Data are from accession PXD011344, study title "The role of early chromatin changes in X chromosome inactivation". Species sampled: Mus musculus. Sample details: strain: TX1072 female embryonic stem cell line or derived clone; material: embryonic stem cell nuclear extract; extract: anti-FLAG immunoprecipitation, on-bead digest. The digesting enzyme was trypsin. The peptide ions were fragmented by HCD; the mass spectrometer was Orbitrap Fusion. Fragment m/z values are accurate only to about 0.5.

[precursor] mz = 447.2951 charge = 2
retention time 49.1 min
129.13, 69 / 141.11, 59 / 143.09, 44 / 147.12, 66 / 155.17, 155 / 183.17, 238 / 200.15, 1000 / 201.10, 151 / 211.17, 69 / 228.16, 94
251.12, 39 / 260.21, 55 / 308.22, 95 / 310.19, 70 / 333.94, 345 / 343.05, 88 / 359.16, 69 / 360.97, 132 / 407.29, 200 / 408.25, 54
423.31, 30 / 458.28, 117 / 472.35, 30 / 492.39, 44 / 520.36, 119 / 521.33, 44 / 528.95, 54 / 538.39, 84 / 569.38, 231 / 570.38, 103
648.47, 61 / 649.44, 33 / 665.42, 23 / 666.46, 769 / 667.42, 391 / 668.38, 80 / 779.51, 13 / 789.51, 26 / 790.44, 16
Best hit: NLPPLVLK 99%
Modifications: none
Molecular formula: C43H76N10O10
Monoisotopic mass: 892.5746 Da
Share of listed intensity explained: 65%
Bond coverage: 7 of 7
Protein: DENN domain-containing protein 2C (Dennd2c, Q6P9P8)
Protein positions: 394-401
Measured neutral mass: 892.576 Da
Ions assigned: 129.13 = y1-H2O, 147.12 = y1, 200.15 = a2, 211.17 = b2-NH3, 228.16 = b2, 260.21 = y2, 308.22 = b3-NH3, 333.94 = y6²⁺, 359.16 = y3, 472.35 = y4, 569.38 = y5, 570.38 = y5 M+1, 648.47 = y6-H2O, 666.46 = y6, 667.42 = y6 M+1, 779.51 = y7